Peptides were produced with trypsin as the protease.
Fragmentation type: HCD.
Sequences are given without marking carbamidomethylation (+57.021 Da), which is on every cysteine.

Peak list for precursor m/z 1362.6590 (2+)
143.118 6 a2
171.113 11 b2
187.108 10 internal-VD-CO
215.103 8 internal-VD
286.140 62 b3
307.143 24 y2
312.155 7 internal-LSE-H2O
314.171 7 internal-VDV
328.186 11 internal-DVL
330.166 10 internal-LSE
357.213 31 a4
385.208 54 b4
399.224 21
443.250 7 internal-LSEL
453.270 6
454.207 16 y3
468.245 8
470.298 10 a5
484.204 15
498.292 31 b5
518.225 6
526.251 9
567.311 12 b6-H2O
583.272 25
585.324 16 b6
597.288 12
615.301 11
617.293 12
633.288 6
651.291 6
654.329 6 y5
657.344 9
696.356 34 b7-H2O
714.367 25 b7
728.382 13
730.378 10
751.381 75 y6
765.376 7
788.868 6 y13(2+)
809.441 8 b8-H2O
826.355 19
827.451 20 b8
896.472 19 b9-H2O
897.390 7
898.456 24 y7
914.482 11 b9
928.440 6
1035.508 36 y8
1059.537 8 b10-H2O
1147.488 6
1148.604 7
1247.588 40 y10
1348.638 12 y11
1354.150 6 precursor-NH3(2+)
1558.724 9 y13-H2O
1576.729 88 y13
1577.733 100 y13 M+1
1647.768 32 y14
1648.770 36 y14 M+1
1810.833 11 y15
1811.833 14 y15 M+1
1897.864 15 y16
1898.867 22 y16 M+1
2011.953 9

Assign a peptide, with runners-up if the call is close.
1. AVDVLSELSYAPMTPDHFPSLFCK (confidence 0.99)